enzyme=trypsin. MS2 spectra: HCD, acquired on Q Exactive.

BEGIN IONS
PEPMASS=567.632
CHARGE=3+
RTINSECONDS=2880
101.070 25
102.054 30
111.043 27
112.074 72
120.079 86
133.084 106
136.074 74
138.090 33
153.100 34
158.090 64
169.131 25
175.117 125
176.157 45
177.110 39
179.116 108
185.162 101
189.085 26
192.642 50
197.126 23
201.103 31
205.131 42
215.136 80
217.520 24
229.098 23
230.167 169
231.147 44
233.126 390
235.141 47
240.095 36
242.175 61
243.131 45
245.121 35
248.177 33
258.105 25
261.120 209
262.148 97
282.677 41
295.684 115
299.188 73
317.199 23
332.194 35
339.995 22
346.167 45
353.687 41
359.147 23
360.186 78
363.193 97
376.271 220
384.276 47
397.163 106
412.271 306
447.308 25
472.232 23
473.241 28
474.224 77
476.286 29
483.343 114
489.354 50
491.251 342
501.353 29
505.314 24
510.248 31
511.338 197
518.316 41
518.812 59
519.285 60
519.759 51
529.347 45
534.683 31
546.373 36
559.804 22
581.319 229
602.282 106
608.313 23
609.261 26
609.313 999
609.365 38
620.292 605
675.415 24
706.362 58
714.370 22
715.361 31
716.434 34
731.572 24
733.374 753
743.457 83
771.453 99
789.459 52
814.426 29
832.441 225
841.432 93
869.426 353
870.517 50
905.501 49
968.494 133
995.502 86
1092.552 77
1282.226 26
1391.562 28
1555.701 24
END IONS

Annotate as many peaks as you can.
| m/z | ion |
|---|---|
| 101.070 | Imm-Q |
| 102.054 | Imm-E |
| 136.074 | Imm-Y |
| 158.090 | y1-NH3 |
| 169.131 | VP-CO internal |
| 175.117 | y1 |
| 189.085 | TS internal |
| 197.126 | VP internal |
| 215.136 | IE-CO internal |
| 230.167 | whole tag |
| 233.126 | PY-CO internal |
| 240.095 | EQ-H2O internal |
| 243.131 | IE internal |
| 245.121 | y2-NH3 |
| 258.105 | EQ internal |
| 261.120 | PY internal |
| 262.148 | y2 |
| 346.167 | y3-NH3 |
| 360.186 | VPY internal |
| 363.193 | y3 |
| 397.163 | b1 |
| 412.271 | b2-H3PO4 |
| 472.232 | IEQT internal |
| 473.241 | y4-H2O |
| 474.224 | y4-NH3 |
| 491.251 | y4 |
| 510.248 | b2 |
| 511.338 | b3-H3PO4 |
| 581.319 | a3 |
| 602.282 | y5-H2O |
| 609.313 | b3 |
| 620.292 | y5 |
| 706.362 | b4 |
| 715.361 | y6-H2O |
| 733.374 | y6 |
| 771.453 | b5-H3PO4 |
| 814.426 | y7-H2O |
| 832.441 | y7 |
| 841.432 | a5 |
| 869.426 | b5 |
| 870.517 | b6-H3PO4 |
| 968.494 | b6 |
| 995.502 | y8 |
| 1092.552 | y9 |

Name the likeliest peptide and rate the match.
(+229.16)-S(+79.97)LVPYVIEQTSR, probability 0.99

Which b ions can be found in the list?
b1, b2, b3, b4, b5 and b6.

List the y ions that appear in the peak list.
y1, y2, y3, y4, y5, y6, y7, y8 and y9.

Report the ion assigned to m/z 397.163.
What appears at m/z 397.163 is b1, namely the first residue (S), charge 1+.

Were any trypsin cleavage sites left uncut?
The peptide contains none.